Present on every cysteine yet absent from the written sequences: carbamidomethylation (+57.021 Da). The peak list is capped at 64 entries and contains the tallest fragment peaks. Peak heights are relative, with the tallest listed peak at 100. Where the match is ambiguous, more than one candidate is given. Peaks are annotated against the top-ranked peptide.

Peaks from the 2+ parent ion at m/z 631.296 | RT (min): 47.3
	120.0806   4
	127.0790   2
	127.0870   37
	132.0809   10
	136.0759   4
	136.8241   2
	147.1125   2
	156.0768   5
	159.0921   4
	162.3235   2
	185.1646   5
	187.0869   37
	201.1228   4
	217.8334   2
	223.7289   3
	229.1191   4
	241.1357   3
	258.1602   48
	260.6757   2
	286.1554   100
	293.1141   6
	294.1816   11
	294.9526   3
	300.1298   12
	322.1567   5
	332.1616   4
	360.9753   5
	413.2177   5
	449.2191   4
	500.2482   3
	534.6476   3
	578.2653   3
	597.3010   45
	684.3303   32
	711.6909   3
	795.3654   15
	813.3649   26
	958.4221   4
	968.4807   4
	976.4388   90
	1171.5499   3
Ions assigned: 136.0759 -> imm Y, 156.0768 -> y1, 159.0921 -> imm W, 201.1228 -> int. SL, 258.1602 -> a2, 286.1554 -> b2, 293.1141 -> int. YE, 300.1298 -> y3, 413.2177 -> y4, 449.2191 -> b3, 500.2482 -> y5, 578.2653 -> b4, 597.3010 -> y6, 684.3303 -> y7, 795.3654 -> y8-H2O, 813.3649 -> y8, 958.4221 -> y9-H2O, 976.4388 -> y9
Proposed peptide: VWYESPSLGSH 0.99
Modifications: none; Monoisotopic mass: 1260.5775 Da; Share of listed intensity explained: 72%; Backbone bonds with an ion: 8 of 10; Precursor neutral mass: 1260.577 Da; Stretches of unproven order: V1-W2, G9-S10

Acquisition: Sample source (organism): Homo sapiens. Fragmentation was carried out by HCD.